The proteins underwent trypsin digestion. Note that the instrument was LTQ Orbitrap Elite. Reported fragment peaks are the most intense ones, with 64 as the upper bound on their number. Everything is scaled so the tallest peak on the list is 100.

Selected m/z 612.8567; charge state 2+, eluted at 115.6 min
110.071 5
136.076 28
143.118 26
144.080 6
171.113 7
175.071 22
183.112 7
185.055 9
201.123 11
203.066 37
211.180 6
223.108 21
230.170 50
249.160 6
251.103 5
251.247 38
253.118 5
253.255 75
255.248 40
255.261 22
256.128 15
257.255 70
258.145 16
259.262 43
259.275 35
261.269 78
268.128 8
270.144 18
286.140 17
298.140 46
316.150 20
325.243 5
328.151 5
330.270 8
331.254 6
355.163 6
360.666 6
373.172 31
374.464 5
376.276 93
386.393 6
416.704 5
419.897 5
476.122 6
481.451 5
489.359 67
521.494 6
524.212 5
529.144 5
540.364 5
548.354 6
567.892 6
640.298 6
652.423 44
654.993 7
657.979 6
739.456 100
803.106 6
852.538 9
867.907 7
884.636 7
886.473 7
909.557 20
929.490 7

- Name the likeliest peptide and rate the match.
  DSLGISYIK[TMT6plex], 0.99

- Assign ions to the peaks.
  y(1) at 376.276 | y(2) at 489.359 | y(3) at 652.423 | y(4) at 739.456 | y(5) at 852.538 | y(6) at 909.557 | b(2) at 203.066 | b(3) at 316.150 | b(4) at 373.172 | b(2)-H2O at 185.055 | b(3)-H2O at 298.140 | b(4)-H2O at 355.163 | a(2) at 175.071 | internal-LG-CO at 143.118 | internal-LG at 171.113 | internal-SL-H2O at 183.112 | internal-SL at 201.123 | internal-SY-CO at 223.108 | internal-SY at 251.103 | internal-SLG at 258.145 | immonium Y at 136.076 | intact tag at 230.170

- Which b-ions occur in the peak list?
  b2, b3 and b4.

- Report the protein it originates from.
  Opine dehydrogenase domain-containing protein (MGAL_10B022200, A0A8B6EE00), residues 169 to 177.